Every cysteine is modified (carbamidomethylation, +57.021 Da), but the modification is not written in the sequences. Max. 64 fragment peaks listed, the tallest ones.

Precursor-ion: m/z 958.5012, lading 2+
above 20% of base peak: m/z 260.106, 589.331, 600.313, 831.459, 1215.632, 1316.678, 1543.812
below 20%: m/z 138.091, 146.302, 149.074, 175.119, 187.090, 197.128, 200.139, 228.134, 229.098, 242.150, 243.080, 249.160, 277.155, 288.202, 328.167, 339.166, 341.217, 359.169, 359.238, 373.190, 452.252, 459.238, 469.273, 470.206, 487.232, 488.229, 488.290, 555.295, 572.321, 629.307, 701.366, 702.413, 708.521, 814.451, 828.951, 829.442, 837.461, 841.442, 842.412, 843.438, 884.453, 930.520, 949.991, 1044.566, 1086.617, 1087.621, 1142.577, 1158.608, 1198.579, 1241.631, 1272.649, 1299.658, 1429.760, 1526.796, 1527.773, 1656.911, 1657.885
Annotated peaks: 175.119: y1, 288.202: y2, 359.238: y3, 589.331: y5, 702.413: y6, 831.459: y7, 930.520: y8, 1044.566: y9, 1158.608: y10, 1215.632: y11, 1316.678: y12, 1429.760: y13, 1543.812: y14, 828.951: y15++, 260.106: b2, 373.190: b3, 487.232: b4, 600.313: b5, 701.366: b6, 1299.658: y12-NH3, 1526.796: y14-NH3, 243.080: b2-NH3, 470.206: b4-NH3, 459.238: a4, 572.321: a5, 949.991: parent-NH3++, 200.139: internal LN-CO, 228.134: internal LN, 242.150: internal QL, 341.217: internal LNI, 469.273: internal QLNI
Proposed sequence: MQLNITGNNVEITEALR [99%]
Modifications: none; Precursor error: +2.4 ppm; Matched intensity: 80%; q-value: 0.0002; Precursor neutral mass: 1914.988 Da; Stretches of unproven order: M1-Q2, T13-E14

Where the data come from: Experimental condition: method: data-dependent acquisition. The peptides come from proteins digested with trypsin. Peptides were fragmented with HCD.